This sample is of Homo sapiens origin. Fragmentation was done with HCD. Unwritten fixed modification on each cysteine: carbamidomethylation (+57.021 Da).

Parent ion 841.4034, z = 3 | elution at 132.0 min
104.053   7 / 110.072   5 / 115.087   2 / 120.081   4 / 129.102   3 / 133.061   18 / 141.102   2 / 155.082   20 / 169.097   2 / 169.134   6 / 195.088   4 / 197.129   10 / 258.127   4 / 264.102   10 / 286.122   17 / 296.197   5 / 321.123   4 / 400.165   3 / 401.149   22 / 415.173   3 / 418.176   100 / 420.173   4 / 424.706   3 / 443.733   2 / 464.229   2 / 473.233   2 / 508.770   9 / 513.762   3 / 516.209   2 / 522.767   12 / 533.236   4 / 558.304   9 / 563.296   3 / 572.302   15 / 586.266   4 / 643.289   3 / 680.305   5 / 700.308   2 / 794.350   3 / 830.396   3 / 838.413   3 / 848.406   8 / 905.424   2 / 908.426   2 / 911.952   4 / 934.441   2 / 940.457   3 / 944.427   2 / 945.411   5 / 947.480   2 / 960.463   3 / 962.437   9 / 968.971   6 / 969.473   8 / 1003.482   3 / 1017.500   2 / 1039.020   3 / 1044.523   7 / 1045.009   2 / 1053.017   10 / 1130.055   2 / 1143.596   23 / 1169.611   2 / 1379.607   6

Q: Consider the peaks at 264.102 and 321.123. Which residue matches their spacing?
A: Delta = 57.021; match: glycine (G) (residue mass 57.021).

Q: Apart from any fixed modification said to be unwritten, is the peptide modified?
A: Modifications to report: none.

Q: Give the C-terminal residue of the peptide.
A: Residue: asparagine (N).

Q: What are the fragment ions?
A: 418.176 [y4] | 1143.596 [b11] | 401.149 [y4-NH3] | 155.082 [GP internal] | 133.061 [y1] | 286.122 [PGM internal] | 572.302 [b11++] | 522.767 [b10++] | 1053.017 [b21++] | 264.102 [y2] | 197.129 [PV internal] | 848.406 [b8] | 969.473 [b19++ 13C] | 1044.523 [b10] | 104.053 [Imm-M] | 968.971 [b19++] | 1379.607 [y14] | 169.134 [PV-CO internal] | 296.197 [PVV internal] | 680.305 [PSSFNF internal] | 110.072 [Imm-H] | 321.123 [y3] | 586.266 [y6] | 533.236 [PSSFN internal] | 120.081 [Imm-F] | 911.952 [b17++] | 195.088 [b2] | 940.457 [b18++] | 643.289 [y7] | 830.396 [b8-H2O] | 400.165 [y4-H2O] | 415.173 [b4] | 838.413 [b16++] | 513.762 [b10-H2O++] | 424.706 [b8++] | 563.296 [b11-H2O++] | 960.463 [b19-NH3++] | 169.097 [AP internal] | 700.308 [y8] | 1130.055 [b23++] | 473.233 [b9++] | 1017.500 [b20++] | 141.102 [AP-CO internal] | 464.229 [b9-H2O++]

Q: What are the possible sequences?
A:
  HGGYKFSAPVVPSSFNFGGPAPGMN - 99%

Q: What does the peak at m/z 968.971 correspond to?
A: m/z 968.971: b19++, the first 19 residues (HGGYKFSAPVVPSSFNFGG), charge 2+.

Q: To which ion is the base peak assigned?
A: Assignment for m/z 418.176: y4, i.e. the last 4 residues (PGMN), charge 1+.